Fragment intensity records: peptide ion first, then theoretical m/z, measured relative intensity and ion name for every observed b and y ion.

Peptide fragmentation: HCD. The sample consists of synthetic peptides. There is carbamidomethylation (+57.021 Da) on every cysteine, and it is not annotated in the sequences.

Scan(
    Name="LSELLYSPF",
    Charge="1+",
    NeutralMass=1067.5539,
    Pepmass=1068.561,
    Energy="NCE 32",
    peakList={166.086: (2, "y1"), 201.123: (13, "b2"), 263.139: (63, "y2"), 330.166: (100, "b3"), 350.171: (18, "y3"), 443.250: (63, "b4"), 556.334: (9, "b5"), 719.397: (2, "b6"), 806.429: (1, "b7")}
)

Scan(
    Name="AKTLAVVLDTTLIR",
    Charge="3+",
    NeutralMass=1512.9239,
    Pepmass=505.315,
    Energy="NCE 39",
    peakList={175.119: (34, "y1"), 200.139: (13, "b2"), 201.147: (1, "y3 2+"), 288.203: (17, "y2"), 301.187: (5, "b3"), 302.195: (1, "y5 2+"), 401.287: (28, "y3"), 414.271: (9, "b4"), 456.282: (2, "b9 2+"), 485.308: (24, "b5"), 502.335: (38, "y4"), 584.377: (54, "b6"), 603.382: (77, "y5"), 683.445: (24, "b7"), 718.409: (100, "y6"), 796.529: (1, "b8"), 831.493: (45, "y7"), 911.556: (1, "b9"), 930.562: (6, "y8")}
)

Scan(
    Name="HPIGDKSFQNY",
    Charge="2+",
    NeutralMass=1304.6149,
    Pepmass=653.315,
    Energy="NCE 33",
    peakList={182.081: (15, "y1"), 235.119: (100, "b2"), 296.124: (20, "y2"), 348.203: (10, "b3"), 405.224: (3, "b4"), 424.183: (5, "y3"), 441.727: (4, "b8 2+"), 505.756: (9, "b9 2+"), 520.251: (14, "b5"), 536.259: (2, "y9 2+"), 562.778: (18, "b10 2+"), 571.251: (3, "y4"), 584.785: (21, "y10 2+"), 648.346: (8, "b6"), 735.378: (4, "b7"), 786.378: (8, "y6"), 882.447: (7, "b8"), 901.405: (3, "y7"), 958.427: (30, "y8"), 1010.505: (8, "b9"), 1071.510: (20, "y9"), 1168.563: (26, "y10")}
)

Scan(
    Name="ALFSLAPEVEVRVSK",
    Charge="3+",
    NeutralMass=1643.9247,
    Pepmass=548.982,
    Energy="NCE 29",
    peakList={147.113: (5, "y1"), 185.128: (28, "b2"), 234.145: (4, "y2"), 294.695: (1, "y5 2+"), 332.197: (3, "b3"), 408.751: (1, "y7 2+"), 419.229: (11, "b4"), 489.314: (3, "y4"), 521.798: (100, "y9 2+"), 557.317: (48, "y10 2+"), 588.383: (8, "y5"), 613.859: (16, "y11 2+"), 657.375: (32, "y12 2+"), 717.425: (10, "y6"), 730.909: (34, "y13 2+"), 816.494: (11, "y7"), 945.536: (6, "y8"), 1042.589: (58, "y9"), 1113.626: (7, "y10")}
)

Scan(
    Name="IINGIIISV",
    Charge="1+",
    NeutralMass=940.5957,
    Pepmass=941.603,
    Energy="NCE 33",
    peakList={205.118: (4, "y2"), 227.175: (23, "b2"), 341.218: (9, "b3"), 398.240: (100, "b4"), 511.324: (42, "b5"), 624.408: (9, "b6")}
)

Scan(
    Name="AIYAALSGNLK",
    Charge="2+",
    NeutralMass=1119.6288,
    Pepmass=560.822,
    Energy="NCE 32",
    peakList={147.113: (5, "y1"), 185.128: (55, "b2"), 260.197: (6, "y2"), 348.192: (38, "b3"), 419.229: (18, "b4"), 431.261: (27, "y4"), 468.761: (4, "y9 2+"), 490.266: (9, "b5"), 518.293: (63, "y5"), 631.377: (55, "y6"), 702.414: (100, "y7"), 773.452: (70, "y8"), 936.515: (82, "y9")}
)

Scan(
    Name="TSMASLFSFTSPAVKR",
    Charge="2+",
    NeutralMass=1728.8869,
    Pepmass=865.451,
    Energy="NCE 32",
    peakList={175.119: (14, "y1"), 189.087: (8, "b2"), 303.214: (8, "y2"), 320.127: (13, "b3"), 391.165: (11, "b4"), 402.282: (2, "y3"), 453.264: (1, "y8 2+"), 478.197: (8, "b5"), 496.780: (2, "y9 2+"), 570.372: (20, "y5"), 591.281: (7, "b6"), 626.856: (3, "y11 2+"), 657.404: (22, "y6"), 670.372: (7, "y12 2+"), 705.891: (7, "y13 2+"), 738.349: (4, "b7"), 758.452: (36, "y7"), 771.411: (8, "y14 2+"), 814.927: (2, "y15 2+"), 905.520: (36, "y8"), 992.552: (89, "y9"), 1139.621: (100, "y10"), 1252.705: (27, "y11"), 1339.737: (34, "y12"), 1410.774: (13, "y13"), 1541.814: (2, "y14")}
)

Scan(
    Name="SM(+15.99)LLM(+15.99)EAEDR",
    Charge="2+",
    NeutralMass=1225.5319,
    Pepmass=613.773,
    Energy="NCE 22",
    peakList={175.119: (6, "y1"), 235.075: (78, "b2"), 290.146: (14, "y2"), 348.159: (64, "b3"), 419.188: (15, "y3"), 440.197: (3, "y7 2+"), 461.243: (28, "b4"), 490.226: (21, "y4"), 496.740: (17, "y8 2+"), 570.257: (11, "y9 2+"), 608.278: (17, "b5"), 619.268: (33, "y5"), 737.321: (8, "b6"), 766.304: (89, "y6"), 808.358: (7, "b7"), 879.388: (72, "y7"), 937.401: (6, "b8"), 992.472: (100, "y8"), 1052.427: (3, "b9")}
)

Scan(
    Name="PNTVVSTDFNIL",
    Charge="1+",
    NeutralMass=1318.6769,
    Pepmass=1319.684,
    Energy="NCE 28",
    peakList={212.103: (18, "b2"), 313.151: (55, "b3"), 412.219: (90, "b4"), 511.287: (98, "b5"), 598.320: (31, "b6"), 809.404: (16, "y7"), 814.394: (77, "b8"), 908.472: (10, "y8"), 961.463: (33, "b9"), 1075.505: (71, "b10"), 1188.589: (100, "b11")}
)

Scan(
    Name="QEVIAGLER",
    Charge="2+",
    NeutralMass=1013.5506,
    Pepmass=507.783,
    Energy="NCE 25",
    peakList={175.119: (4, "y1"), 258.108: (20, "b2"), 304.162: (6, "y2"), 329.698: (10, "y6 2+"), 357.177: (14, "b3"), 379.232: (4, "y7 2+"), 417.246: (4, "y3"), 470.261: (3, "b4"), 474.267: (59, "y4"), 541.298: (1, "b5"), 545.304: (100, "y5"), 658.388: (51, "y6"), 757.457: (45, "y7"), 886.499: (5, "y8")}
)

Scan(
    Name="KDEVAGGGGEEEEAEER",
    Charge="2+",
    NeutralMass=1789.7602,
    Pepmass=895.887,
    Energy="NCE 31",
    peakList={175.119: (16, "y1"), 244.129: (22, "b2"), 304.162: (20, "y2"), 373.172: (13, "b3"), 472.240: (20, "b4"), 504.241: (15, "y4"), 543.277: (20, "b5"), 600.299: (10, "b6"), 633.284: (5, "y5"), 657.320: (10, "b7"), 762.326: (13, "y6"), 891.369: (12, "y7"), 900.406: (5, "b10"), 1020.412: (4, "y8"), 1077.433: (12, "y9"), 1134.455: (18, "y10"), 1191.476: (31, "y11"), 1248.497: (100, "y12"), 1287.534: (4, "b13"), 1319.535: (86, "y13"), 1418.603: (15, "y14"), 1487.613: (6, "b15"), 1547.646: (4, "y15"), 1662.672: (9, "y16")}
)